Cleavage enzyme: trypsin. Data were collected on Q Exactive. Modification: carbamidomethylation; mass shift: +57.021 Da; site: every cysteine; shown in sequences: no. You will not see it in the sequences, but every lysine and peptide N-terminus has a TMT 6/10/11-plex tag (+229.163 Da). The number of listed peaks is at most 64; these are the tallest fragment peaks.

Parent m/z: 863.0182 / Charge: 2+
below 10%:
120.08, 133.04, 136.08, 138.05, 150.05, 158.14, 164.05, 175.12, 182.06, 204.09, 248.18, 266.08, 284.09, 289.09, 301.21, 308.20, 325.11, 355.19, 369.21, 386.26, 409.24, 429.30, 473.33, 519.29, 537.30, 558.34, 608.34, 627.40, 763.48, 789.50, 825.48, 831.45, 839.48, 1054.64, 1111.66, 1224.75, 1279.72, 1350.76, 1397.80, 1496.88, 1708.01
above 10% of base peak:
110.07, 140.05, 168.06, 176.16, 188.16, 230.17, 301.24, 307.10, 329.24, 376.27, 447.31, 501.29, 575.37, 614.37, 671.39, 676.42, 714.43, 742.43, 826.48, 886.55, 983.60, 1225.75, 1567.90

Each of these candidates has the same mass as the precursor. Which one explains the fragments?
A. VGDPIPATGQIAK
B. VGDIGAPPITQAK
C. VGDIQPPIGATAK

Option: B; peptide: VGDIGAPPITQAK.

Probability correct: 99%
Interpreted peaks: y1 +K 376.27, y2 +A 447.31, y3 +Q 575.37, y4 +T 676.42, y5 +I 789.50, y6 +P 886.55, y7 +P 983.60, y8 +A 1054.64, y9 +G 1111.66, y10 +I 1224.75, b1 +V 329.24, b2 +G 386.26, b3 +D 501.29, b4 +I 614.37, b5 +G 671.39, b6 +A 742.43, b7 +P 839.48, y2-18 429.30, y3-17 558.34, a1 301.24, a6 714.43, int. PPI 308.20, int. PPIT 409.24, int. PPITQ 537.30, int. PPITQA 608.34, intact tag 230.17